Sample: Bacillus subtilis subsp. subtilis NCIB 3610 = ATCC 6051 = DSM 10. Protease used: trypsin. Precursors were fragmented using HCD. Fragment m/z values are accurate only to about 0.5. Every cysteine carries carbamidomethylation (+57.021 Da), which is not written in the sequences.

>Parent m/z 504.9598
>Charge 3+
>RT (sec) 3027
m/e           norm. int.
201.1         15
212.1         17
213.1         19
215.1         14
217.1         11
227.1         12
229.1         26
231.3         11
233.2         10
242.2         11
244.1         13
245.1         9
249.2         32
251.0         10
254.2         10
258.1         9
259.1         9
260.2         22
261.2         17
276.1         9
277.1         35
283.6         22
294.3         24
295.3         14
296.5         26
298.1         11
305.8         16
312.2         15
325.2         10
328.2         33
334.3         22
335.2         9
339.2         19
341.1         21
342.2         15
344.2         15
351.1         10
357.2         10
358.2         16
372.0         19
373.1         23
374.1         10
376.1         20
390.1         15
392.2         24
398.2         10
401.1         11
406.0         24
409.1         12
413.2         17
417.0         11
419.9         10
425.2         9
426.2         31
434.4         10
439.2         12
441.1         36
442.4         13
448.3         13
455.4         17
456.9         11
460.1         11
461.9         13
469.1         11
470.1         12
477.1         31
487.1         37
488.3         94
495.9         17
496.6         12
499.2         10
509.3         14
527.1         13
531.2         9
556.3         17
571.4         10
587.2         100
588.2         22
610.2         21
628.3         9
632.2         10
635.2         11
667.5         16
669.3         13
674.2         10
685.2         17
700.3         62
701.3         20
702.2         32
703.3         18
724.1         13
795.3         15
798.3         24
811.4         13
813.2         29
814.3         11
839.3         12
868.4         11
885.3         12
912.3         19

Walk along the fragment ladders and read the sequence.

Precursor record: m/z 504.9598 | charge 3+ | neutral mass 1511.858 Da.

Series: y; read from: C-terminus; start: water plus a proton (19.018):
y2 260.2: +241.2 = a mass that would fit K/Q + L/I
y3 373.1: +112.9 = L/I
y4 488.3: +115.2 = D
y5 587.2: +98.9 = V
y6 700.3: +113.1 = L/I
y8 885.3: +185.0 = a mass that would fit A + N, or G + K/Q
Between the last y ion and the whole peptide (MH+): 627.6 = residues not identified by this step

b ladder, starting at 1.007 for a proton, read from the N-terminus:
b(n) 298.1: +297.1 = a mass that would fit C(+57.02) + H
b(n) 426.2: +128.1 = K/Q
b(n) 527.1: +100.9 = T
b(n) 628.3: +101.2 = T
b(n) 685.2: +56.9 = G
b(n) 813.2: +128.0 = K/Q

These singly charged ions give only part of the sequence: [297.1 Da](K/Q)TTG(K/Q)LVDL[241.2 Da]. L is written for L/I.

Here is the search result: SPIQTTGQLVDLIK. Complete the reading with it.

The gap of 297.1 is SPI, calculated 297.169.
The gap of 241.2 is IK, calculated 241.179.
Whole peptide: calculated 1511.856 Da, measured 1511.858.

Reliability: confident
Peaks accounted for:
| m/z | ion |
|---|---|
| 260.2 | y2 |
| 298.1 | b3 |
| 373.1 | y3 |
| 426.2 | b4 |
| 488.3 | y4 |
| 527.1 | b5 |
| 587.2 | y5 |
| 588.2 | y5 isotope |
| 628.3 | b6 |
| 685.2 | b7 |
| 700.3 | y6 |
| 701.3 | y6 isotope |
| 813.2 | b8 |
| 814.3 | b8 isotope |
| 885.3 | y8 |